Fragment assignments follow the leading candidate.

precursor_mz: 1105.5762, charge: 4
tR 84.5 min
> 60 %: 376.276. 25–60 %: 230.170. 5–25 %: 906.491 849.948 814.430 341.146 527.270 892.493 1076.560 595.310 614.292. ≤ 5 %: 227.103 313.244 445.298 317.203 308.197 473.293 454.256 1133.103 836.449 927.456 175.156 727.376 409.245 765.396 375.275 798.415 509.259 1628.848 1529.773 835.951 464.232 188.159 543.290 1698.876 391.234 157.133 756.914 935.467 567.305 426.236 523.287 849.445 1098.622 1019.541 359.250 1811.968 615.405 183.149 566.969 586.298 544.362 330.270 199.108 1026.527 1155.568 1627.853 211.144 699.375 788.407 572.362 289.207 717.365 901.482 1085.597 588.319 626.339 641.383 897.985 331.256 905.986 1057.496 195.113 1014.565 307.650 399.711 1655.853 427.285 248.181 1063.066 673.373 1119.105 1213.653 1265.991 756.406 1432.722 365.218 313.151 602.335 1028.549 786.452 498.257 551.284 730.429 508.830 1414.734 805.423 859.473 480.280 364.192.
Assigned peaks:
376.276	y(1) +K[TMT6plex]
527.270	y(2) +C[Trioxidation]
626.339	y(3) +V
1098.622	y(5) +K[TMT6plex]D
1213.653	y(6) +D
317.203	b(1) +[TMT6plex]-S
614.292	b(3) +HC[Carbamidomethyl]
307.650	b(3)++
727.376	b(4) +I
364.192	b(4)++
798.415	b(5) +A
399.711	b(5)++
927.456	b(6) +E
464.232	b(6)++
1026.527	b(7) +V
1155.568	b(8) +E
756.914	b(9)++ +K[TMT6plex]
1627.853	b(10) +D
814.430	b(10)++
543.290	b(10)+++
1698.876	b(11) +A
849.948	b(11)++
566.969	b(11)+++
1811.968	b(12) +I
906.491	b(12)++
1019.541	b(14)++ +PE
1076.560	b(15)++ +N
1133.103	b(16)++ +L
359.250	y(1)-NH3
509.259	y(2)-H2O
805.423	b(10)-H2O++
897.985	b(12)-NH3++
289.207	a(1)
586.298	a(3)
183.149	IP-CO internal
195.113	PP internal
199.108	PE-CO internal
211.144	IP internal
227.103	PE internal
308.197	LPP internal
341.146	PEN internal
409.245	PPLT internal
445.298	K[TMT6plex]D-CO internal
473.293	K[TMT6plex]D internal
480.280	PPLTA internal
498.257	PLTAD internal
551.284	PENLP internal
572.362	K[TMT6plex]DV internal
588.319	DK[TMT6plex]D internal
595.310	PPLTAD internal
602.335	EK[TMT6plex]D internal
673.373	EK[TMT6plex]DA internal
717.365	EDK[TMT6plex]D internal
230.170	tag ion
567.305	b(11)+++ 13C
1628.848	b(10) 13C
Peptide call: [TMT6plex]-SHC[Carbamidomethyl]IAEVEK[TMT6plex]DAIPENLPPLTADFAEDK[TMT6plex]DVC[Trioxidation]K[TMT6plex]
Confidence: good
Chemical formula: C181[13C]16H316N42[15N]4O63S2; Intensity explained: 80%; Backbone bonds with an ion: 19 of 30; Organism: Bos taurus; Residues whose order the peaks leave open: H2-C3, P13-E14, P17-E25, K27-D28

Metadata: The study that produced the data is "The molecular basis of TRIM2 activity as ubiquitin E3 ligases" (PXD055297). The study's record names Homo sapiens and Mus musculus. Recorded for this sample: method: TMT isobaric labelling, high pH reversed-phase fractionation, nanoLC-MS/MS DDA; fraction: fraction 11. Proteins were cut into peptides with trypsin. Ion dissociation was performed by HCD.